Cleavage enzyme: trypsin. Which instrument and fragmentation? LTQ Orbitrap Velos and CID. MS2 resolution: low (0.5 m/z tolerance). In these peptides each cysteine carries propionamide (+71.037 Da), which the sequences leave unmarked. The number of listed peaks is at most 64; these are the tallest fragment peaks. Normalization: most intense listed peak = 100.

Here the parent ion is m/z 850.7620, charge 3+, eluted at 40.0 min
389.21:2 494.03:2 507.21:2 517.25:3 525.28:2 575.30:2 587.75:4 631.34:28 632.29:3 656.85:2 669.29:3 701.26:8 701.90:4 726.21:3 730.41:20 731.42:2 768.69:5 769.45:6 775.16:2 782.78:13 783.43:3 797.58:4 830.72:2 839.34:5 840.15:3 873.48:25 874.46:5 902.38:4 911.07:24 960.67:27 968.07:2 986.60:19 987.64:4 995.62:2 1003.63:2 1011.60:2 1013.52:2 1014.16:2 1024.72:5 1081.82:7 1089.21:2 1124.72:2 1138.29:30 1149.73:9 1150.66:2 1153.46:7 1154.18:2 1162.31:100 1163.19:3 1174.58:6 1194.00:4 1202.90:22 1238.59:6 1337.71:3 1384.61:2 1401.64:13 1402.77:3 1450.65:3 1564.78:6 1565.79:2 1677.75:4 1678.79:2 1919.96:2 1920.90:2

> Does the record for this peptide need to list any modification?
Yes. Modification list: methylation on E15.

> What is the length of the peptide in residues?
It contains 21 residues.

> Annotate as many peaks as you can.
389.21 -> y3, 517.25 -> y4, 631.34 -> y5, 730.41 -> y6, 873.48 -> y7, 986.60 -> y8, 494.03 -> y8^2, 1149.73 -> y9, 575.30 -> y9^2, 1162.31 -> y19^2, 525.28 -> b5, 1238.59 -> b11, 1401.64 -> b12, 701.26 -> b12^2, 1564.78 -> b13, 782.78 -> b13^2, 1677.75 -> b14, 839.34 -> b14^2, 911.07 -> b15^2, 1919.96 -> b16, 960.67 -> b16^2, 1081.82 -> b18^2, 1138.29 -> b19^2, 1202.90 -> b20^2, 769.45 -> y12-H2O^2, 1384.61 -> b12-NH3, 632.29 -> y5+i, 731.42 -> y6+i, 874.46 -> y7+i, 987.64 -> y8+i, 1150.66 -> y9+i, 1402.77 -> b12+i, 1565.79 -> b13+i, 1678.79 -> b14+i, 1920.90 -> b16+i

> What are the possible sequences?
- NIPTVNENLENYYLE[Methyl]VNQLEK (fairly high, 90%)

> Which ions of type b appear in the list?
b5, b11, b12, b13, b14, b15, b16, b18, b19 and b20.

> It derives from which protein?
Lumican (LUM, P51884), residues 268 to 288.